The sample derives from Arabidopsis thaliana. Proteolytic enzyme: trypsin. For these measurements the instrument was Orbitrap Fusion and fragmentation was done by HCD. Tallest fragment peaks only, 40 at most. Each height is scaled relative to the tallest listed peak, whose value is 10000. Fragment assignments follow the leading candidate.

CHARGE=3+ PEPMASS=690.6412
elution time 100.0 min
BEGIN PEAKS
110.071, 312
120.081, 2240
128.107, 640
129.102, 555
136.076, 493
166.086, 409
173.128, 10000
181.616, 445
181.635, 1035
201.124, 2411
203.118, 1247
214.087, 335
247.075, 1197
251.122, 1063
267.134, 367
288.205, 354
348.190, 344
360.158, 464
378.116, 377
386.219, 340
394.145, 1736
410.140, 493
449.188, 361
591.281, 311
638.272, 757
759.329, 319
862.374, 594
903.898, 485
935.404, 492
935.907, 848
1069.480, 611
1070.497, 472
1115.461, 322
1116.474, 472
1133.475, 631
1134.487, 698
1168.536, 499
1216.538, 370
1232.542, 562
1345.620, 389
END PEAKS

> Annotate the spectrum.
y1: 166.086
y2: 267.134
y9: 1133.475
y10: 1232.542
y11: 1345.620
y15++: 935.404
b2: 201.124
b3: 348.190
y9-H2O: 1115.461
y10-CH4SO: 1168.536
a2: 173.128
int MD: 247.075
int DML: 360.158
int MDM: 378.116
int FMD: 394.145
imm. H: 110.071
imm. F: 120.081
y15++ iso1: 935.907
y9 iso1: 1134.487

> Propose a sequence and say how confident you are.
TVFMDMLVEQTHHM(ox)STF
Conf.: probable, 90%
Competing matches: TVFMDMLVEQTHH(ox)MSTF - unlikely, 5%

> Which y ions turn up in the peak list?
y1, y2, y9, y10, y11 and y15.

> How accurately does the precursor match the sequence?
Since the calculated m/z is 690.6425, the error works out to -1.9 ppm.

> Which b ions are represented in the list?
b2 and b3.

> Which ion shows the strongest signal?
At m/z 173.128 the ion is a2, which denotes the first 2 residues (TV), charge 1+, minus CO.